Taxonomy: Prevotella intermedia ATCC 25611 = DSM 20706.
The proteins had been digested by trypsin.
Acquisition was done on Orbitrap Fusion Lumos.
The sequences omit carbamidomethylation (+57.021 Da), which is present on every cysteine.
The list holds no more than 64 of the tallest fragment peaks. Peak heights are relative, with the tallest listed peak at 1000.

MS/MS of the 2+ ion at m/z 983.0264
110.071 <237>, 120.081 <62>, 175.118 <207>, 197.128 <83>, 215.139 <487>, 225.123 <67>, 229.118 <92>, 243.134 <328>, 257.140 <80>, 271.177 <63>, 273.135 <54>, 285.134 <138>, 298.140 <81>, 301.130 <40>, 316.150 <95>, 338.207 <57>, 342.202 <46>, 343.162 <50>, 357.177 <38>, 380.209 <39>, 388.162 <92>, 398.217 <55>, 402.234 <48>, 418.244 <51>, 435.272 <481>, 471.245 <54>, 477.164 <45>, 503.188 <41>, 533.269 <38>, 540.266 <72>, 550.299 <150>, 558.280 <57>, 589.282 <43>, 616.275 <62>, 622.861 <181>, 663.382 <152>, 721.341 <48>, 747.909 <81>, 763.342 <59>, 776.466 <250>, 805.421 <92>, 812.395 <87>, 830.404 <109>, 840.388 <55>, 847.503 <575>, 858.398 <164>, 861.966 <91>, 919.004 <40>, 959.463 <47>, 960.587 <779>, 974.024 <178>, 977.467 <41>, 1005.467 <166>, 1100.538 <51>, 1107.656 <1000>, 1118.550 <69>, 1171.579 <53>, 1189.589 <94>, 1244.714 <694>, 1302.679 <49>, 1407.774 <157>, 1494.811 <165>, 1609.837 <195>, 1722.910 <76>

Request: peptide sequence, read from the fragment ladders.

Neutral mass 1964.038 Da (precursor m/z 983.0264, 2+).

From a start of water plus a proton (19.018), the y ions read from the C-terminal end:
y1 175.118: +156.100 = R
y3 435.272: +260.154 = possibly F + L/I (order not shown)
y4 550.299: +115.027 = D
y5 663.382: +113.083 = L/I
y6 776.466: +113.084 = L/I
y7 847.503: +71.037 = A
y8 960.587: +113.084 = L/I
y9 1107.656: +147.069 = F
y10 1244.714: +137.058 = H
y11 1407.774: +163.060 = Y
y12 1494.811: +87.037 = S
y13 1609.837: +115.026 = D
y14 1722.910: +113.073 = L/I
Last y -> MH+ (whole peptide): 242.14 = possibly E + L/I, or K + N (order not shown)

b ladder as read from the N-terminus, with a proton (1.007) as the base:
b2 243.134: +242.127 = possibly E + L/I, or K + N (order not shown)
b4 471.245: +228.111 = possibly D + L/I, or E + V, or M + P (order not shown)
b5 558.280: +87.035 = S
b6 721.341: +163.061 = Y
b7 858.398: +137.057 = H
b8 1005.467: +147.069 = F
b9 1118.550: +113.083 = L/I
b10 1189.589: +71.039 = A
b11 1302.679: +113.090 = L/I

Partial sequence: <gap 242.127>LDSYHFLALLD<gap 260.154>R. I and L are not distinguished.

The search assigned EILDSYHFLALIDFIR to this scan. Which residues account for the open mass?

The gap of 242.127 is EI, calculated 242.127.
The gap of 260.154 is FI, calculated 260.152.
Its calculated mass is 1964.041 Da, and the precursor gives 1964.038.

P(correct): 99%
Marked peaks: 175.118 (y1+); 435.272 (y3+); 550.299 (y4+); 663.382 (y5+); 776.466 (y6+); 847.503 (y7+); 960.587 (y8+); 1107.656 (y9+); 1244.714 (y10+); 622.861 (y10++); 1407.774 (y11+); 1494.811 (y12+); 747.909 (y12++); 1609.837 (y13+); 805.421 (y13++); 1722.910 (y14+); 861.966 (y14++); 243.134 (b2+); 471.245 (b4+); 558.280 (b5+); 721.341 (b6+); 858.398 (b7+); 1005.467 (b8+); 1118.550 (b9+); 1189.589 (b10+); 1302.679 (b11+); 271.177 (y2-NH3+); 418.244 (y3-NH3+); 533.269 (y4-NH3+); 225.123 (b2-H2O+); 338.207 (b3-H2O+); 540.266 (b5-H2O+); 840.388 (b7-H2O+); 1100.538 (b9-H2O+); 1171.579 (b10-H2O+); 215.139 (a2+); 830.404 (a7+); 977.467 (a8+); 974.024 (precursor-H2O++); 229.118 (LD internal); 257.140 (HF-CO internal); 273.135 (YH-CO internal); 285.134 (HF internal); 298.140 (LDS-H2O internal); 301.130 (YH internal); 316.150 (LDS internal); 342.202 (ILD internal); 388.162 (SYH internal); 398.217 (HFL internal); 503.188 (DSYH internal); 110.071 (imm H); 120.081 (imm F)